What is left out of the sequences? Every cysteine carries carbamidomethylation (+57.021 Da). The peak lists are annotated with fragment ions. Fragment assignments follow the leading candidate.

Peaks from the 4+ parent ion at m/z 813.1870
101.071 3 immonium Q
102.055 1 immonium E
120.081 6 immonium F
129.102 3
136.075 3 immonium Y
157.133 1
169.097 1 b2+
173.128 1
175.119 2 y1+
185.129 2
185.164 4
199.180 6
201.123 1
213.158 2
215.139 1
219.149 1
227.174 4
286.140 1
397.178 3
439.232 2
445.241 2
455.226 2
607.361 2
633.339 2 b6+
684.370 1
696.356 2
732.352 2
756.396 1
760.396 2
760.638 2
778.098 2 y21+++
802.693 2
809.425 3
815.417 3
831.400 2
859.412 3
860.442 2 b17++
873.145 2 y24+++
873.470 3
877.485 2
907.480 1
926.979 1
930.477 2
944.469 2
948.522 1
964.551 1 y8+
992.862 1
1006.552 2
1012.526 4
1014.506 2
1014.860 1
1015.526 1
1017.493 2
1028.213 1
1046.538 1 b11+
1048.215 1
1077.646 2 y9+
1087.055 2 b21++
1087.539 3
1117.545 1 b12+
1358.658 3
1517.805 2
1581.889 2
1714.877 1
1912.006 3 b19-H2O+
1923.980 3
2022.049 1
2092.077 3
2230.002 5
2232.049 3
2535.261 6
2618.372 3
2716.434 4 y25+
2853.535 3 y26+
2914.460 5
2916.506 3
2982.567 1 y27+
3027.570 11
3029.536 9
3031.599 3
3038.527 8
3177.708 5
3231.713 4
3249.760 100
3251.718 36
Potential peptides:
1) APVEHVVADAGAFLRDAPLQDIGKNIYTIR (confidence 0.90)
PTMs: none
Formula: C146H233N41O43
Error: -3.6 ppm
Intensity explained: 12%
Backbone bonds with an ion: 12 of 29
Organism: Mus musculus
Order taken from the database: A1-P2, V7-D9, A10-G11, F13-A17, P18-D21, G23-I29

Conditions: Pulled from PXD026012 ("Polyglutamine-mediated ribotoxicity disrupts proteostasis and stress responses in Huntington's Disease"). Organisms in this study: Homo sapiens and Mus musculus. Conditions of this sample: method: HCD, Orbitrap MS/MS peak list (MaxQuant). The protease here was trypsin. Processing: isotope clusters collapsed and converted to charge 1; other peaks left as measured.